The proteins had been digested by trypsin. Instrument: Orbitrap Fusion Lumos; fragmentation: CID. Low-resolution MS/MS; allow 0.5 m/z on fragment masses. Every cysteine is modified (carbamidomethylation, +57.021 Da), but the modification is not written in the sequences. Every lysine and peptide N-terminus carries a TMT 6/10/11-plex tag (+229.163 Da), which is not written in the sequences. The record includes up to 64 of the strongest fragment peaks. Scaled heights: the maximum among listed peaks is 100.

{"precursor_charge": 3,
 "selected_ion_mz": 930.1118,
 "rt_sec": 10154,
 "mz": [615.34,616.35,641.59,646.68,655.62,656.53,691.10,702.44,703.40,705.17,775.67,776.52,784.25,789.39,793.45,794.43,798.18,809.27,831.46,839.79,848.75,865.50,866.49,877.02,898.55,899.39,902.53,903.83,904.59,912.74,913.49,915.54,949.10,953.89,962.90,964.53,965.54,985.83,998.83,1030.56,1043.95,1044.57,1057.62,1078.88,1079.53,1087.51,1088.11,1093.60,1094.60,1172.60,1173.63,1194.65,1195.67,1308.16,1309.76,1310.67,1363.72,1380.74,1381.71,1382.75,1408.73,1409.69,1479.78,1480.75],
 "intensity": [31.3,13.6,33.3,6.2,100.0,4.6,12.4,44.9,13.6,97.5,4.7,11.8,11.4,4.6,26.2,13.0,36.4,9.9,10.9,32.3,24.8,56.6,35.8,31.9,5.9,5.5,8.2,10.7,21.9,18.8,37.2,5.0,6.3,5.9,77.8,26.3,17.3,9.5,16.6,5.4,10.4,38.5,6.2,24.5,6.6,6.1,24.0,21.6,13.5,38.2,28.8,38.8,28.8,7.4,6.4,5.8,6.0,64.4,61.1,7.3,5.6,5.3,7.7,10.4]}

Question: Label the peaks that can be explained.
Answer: {"615.34": "y5", "702.44": "y6", "865.50": "y7", "964.53": "y8", "1093.60": "y9", "1194.65": "y10", "1380.74": "y11", "691.10": "y11^2", "1479.78": "y12", "809.27": "y13^2", "998.83": "y16^2", "793.45": "b4", "1057.62": "b6", "1172.60": "b7", "1309.76": "b8", "655.62": "b8^2", "1408.73": "b9", "705.17": "b9^2", "798.18": "b10^2", "848.75": "b11^2", "962.90": "b13^2", "1043.95": "b14^2", "1087.51": "b15^2", "1363.72": "y11-NH3", "616.35": "y5 M+1", "703.40": "y6 M+1", "794.43": "b4 M+1", "965.54": "y8 M+1", "1094.60": "y9 M+1", "1173.63": "b7 M+1", "1195.67": "y10 M+1", "1310.67": "b8 M+1", "1381.71": "y11 M+1", "1409.69": "b9 M+1"}

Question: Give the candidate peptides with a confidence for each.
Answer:
* YVWDYTDHVWTEVYSPSQQR, near certain

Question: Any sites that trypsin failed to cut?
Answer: It has none.

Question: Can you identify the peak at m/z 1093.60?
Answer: The ion observed at m/z 1093.60 is y9. It represents the last 9 residues (EVYSPSQQR), charge 1+.

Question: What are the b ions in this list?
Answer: b4, b6, b7, b8, b9, b10, b11, b13, b14 and b15.

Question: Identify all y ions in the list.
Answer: y5, y6, y7, y8, y9, y10, y11, y12, y13 and y16.